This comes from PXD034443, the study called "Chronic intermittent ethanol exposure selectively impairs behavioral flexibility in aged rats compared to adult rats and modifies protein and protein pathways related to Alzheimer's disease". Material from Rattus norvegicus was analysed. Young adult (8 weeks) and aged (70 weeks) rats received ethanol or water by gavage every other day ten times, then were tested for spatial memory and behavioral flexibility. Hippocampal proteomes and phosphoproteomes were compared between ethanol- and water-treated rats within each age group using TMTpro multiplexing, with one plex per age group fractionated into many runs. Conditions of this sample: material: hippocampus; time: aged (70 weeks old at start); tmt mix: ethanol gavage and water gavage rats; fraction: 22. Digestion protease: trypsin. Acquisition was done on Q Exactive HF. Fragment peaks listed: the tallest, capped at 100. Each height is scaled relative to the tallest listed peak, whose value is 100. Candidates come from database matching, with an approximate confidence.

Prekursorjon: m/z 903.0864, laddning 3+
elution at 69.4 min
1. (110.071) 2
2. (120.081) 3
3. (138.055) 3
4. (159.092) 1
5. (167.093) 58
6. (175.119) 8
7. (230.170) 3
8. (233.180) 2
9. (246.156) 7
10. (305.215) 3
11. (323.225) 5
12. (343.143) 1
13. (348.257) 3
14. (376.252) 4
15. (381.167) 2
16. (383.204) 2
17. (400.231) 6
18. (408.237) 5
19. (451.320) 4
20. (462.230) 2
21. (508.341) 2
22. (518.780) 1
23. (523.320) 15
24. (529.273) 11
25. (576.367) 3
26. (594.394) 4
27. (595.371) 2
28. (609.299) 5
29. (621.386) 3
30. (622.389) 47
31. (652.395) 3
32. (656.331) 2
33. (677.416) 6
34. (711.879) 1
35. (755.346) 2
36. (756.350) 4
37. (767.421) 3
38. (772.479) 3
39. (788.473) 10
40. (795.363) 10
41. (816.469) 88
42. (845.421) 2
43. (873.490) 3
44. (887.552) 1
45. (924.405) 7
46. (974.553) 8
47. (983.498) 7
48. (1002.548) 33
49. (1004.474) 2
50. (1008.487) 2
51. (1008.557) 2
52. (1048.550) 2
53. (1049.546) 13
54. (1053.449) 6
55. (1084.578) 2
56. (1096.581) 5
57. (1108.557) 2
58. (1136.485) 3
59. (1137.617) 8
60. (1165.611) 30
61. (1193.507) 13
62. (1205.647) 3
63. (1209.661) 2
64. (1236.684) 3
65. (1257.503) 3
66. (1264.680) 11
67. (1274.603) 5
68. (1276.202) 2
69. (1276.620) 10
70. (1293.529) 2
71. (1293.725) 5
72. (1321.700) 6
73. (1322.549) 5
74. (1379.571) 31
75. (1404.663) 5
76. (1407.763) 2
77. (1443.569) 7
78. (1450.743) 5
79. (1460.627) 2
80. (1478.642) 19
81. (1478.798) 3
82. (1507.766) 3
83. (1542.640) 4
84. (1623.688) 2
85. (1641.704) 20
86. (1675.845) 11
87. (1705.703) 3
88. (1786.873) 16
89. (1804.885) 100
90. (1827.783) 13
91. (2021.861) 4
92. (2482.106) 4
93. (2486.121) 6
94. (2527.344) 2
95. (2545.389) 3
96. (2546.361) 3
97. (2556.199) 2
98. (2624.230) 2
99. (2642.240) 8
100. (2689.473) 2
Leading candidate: [+304.2071]-AFVH[+57.0215]WYVGEGM[+15.9949]EEGEFSEAR
Estimated confidence: fairly high
Mods: a TMTpro tag on the N-terminus, carbamidomethylation on H4 and oxidation on M11
Calculated mass: 2706.2345 Da
Mass error: +1.1 ppm
Share of listed intensity explained: 54%
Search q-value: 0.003
Observed mass: 2706.237 Da
Order not fixed by the main ion series: G14-E15, S17-E18
Peak identities: 110.07 -> imm H | 120.08 -> imm F | 159.09 -> imm W | 175.12 -> y1 | 246.16 -> y2 | 305.22 -> cleaved tag | 348.26 -> a1 | 376.25 -> b1 | 462.23 -> y4 | 523.32 -> b2 | 594.39 -> a3 | 609.30 -> y5 | 622.39 -> b3 | 788.47 -> a4 | 795.36 -> y7 | 816.47 -> b4 | 924.41 -> y8 | 974.55 -> a5 | 1002.55 -> b5 | 1053.45 -> y9 | 1136.49 -> y10-64 | 1137.62 -> a6 | 1165.61 -> b6 | 1193.51 -> y11-64 | 1236.68 -> a7 | 1257.50 -> y11 | 1264.68 -> b7 | 1321.70 -> b8 | 1322.55 -> y12-64 | 1379.57 -> y13-64 | 1443.57 -> y13 | 1450.74 -> b9 | 1478.64 -> y14-64 | 1507.77 -> b10 | 1542.64 -> y14 | 1641.70 -> y15-64 | 1705.70 -> y15 | 1827.78 -> y16-64 | 2021.86 -> y17-64